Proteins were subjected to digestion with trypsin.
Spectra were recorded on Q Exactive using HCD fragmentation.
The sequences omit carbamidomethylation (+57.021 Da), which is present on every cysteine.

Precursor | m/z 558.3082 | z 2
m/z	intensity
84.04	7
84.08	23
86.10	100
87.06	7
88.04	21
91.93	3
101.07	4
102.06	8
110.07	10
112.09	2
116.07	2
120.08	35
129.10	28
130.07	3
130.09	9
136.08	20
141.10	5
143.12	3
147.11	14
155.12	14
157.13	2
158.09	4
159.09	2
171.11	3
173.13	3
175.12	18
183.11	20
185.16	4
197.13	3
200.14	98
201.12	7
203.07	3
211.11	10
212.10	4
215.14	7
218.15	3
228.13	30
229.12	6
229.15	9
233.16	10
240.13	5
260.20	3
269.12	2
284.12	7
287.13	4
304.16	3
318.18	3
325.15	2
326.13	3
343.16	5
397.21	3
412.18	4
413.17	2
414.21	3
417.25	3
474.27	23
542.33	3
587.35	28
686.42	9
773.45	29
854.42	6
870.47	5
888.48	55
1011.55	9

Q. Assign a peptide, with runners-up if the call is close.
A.
  NLDSVLGLER (very high, 99%)

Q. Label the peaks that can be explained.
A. 175.12 -> y1, 304.16 -> y2, 417.25 -> y3, 474.27 -> y4, 587.35 -> y5, 686.42 -> y6, 773.45 -> y7, 888.48 -> y8, 228.13 -> b2, 343.16 -> b3, 158.09 -> y1-NH3, 287.13 -> y2-NH3, 870.47 -> y8-H2O, 211.11 -> b2-NH3, 325.15 -> b3-H2O, 326.13 -> b3-NH3, 412.18 -> b4-H2O, 413.17 -> b4-NH3, 87.06 -> a1, 200.14 -> a2, 143.12 -> int. LG-CO, 171.11 -> int. LG, 201.12 -> int. LD-CO, 203.07 -> int. DS, 229.12 -> int. LD, 84.04 -> immonium E-H2O, 86.10 -> immonium L/I, 88.04 -> immonium D, 102.06 -> immonium E, 112.09 -> immonium R-NH3